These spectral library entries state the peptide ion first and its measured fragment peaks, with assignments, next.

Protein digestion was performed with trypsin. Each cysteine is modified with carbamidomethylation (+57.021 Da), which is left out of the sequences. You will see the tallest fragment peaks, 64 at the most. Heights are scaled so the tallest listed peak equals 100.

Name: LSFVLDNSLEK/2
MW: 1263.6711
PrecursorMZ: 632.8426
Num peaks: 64
88.039 2 imm D
102.055 7 imm E
103.054 2
110.071 9
120.081 100 imm F
125.108 2
129.102 11 y1-H2O
130.086 7 y1-NH3
136.076 5
143.118 7
147.113 10 y1
155.118 2
171.113 5
173.129 14 a2
175.119 3
183.113 4 b2-H2O
185.165 3
201.124 12 b2
207.113 6 internal SF-CO
218.150 3
219.116 4
219.149 19 internal FV-CO
227.103 3
229.118 3 internal LD
235.107 5 internal SF
247.144 5 internal FV
258.145 4 y2-H2O
261.972 4
262.140 4
273.159 3
276.155 4 y2
299.099 2
318.181 11
330.181 17 b3-H2O
334.176 4 internal SFV
340.124 2
346.182 5
348.192 4 b3
361.224 3
376.998 8
389.216 9
412.183 3
419.266 3 a4
430.190 2 internal LDNS
441.198 3
447.260 2 b4
460.291 2
461.211 4
476.270 3 y4
487.193 5
488.287 2
576.236 4
586.263 7
590.312 8 y5
647.273 16
699.348 5
705.341 15 y6
760.357 17
818.425 32 y7
859.427 9 b8-NH3
917.496 15 y8
930.466 5
1064.553 6 y9
1151.597 6 y10
Estimated confidence: almost certain

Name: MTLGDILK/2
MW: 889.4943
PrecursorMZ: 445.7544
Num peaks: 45
64.054 2
68.044 2
72.403 2
73.047 2
74.060 2 imm T
82.950 2
84.044 4
84.081 8 imm K-NH3
86.096 57 imm L/I
91.057 2
92.431 6
104.053 100 imm M
112.076 9
121.218 2
129.102 8 y1-H2O
130.086 8 y1-NH3
147.113 17 y1
157.133 3
159.095 2
160.067 3
160.079 73
187.144 12 internal TL-CO
197.129 3 internal TL-H2O
205.101 40 a2
215.085 16 b2-H2O
215.139 10 internal TL
219.719 2
233.095 17 b2
242.644 2
260.197 20 y2
286.139 25 internal LGD
359.028 10
371.229 11 y7-H2O²⁺
373.281 10 y3
387.187 7 internal TLGD
393.223 3
399.223 12 internal LGDI
482.260 4
500.276 3
512.312 2
545.329 26 y5
658.413 29 y6
759.460 18 y7
764.392 2
894.370 2
Estimated confidence: almost certain

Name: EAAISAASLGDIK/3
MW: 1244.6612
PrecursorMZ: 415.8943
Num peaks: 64
87.044 17
87.055 6
87.100 16
89.060 100
99.080 53
100.076 6
102.055 5 a1
107.070 9
113.071 8
120.081 32
129.102 39 y1-H2O
130.086 23 y1-NH3
131.082 32
132.080 6
133.086 50
136.077 5
141.066 7
143.107 5
145.096 8
147.113 55 y1
149.773 5
155.082 11
157.134 27
159.076 36
173.092 7 a2
173.129 35
175.119 6
177.100 6
177.112 26
183.112 9
185.128 18
187.132 32
195.123 25
199.180 27
201.087 5 b2
201.123 9
219.149 8
227.175 10
254.150 34
260.197 56 y2
272.125 10 b3
281.232 6
286.140 6 internal LGD
339.201 8
341.143 10
373.171 8 internal SLGD
399.259 65
412.184 11
432.243 40 y4
434.215 7
454.230 8 b5-H2O
460.433 5
496.788 6
545.322 10
547.304 10
578.234 8
598.270 6
620.339 6
632.363 28 y6
635.263 9
692.283 43
750.576 5
793.324 24
864.361 10
Estimated confidence: almost certain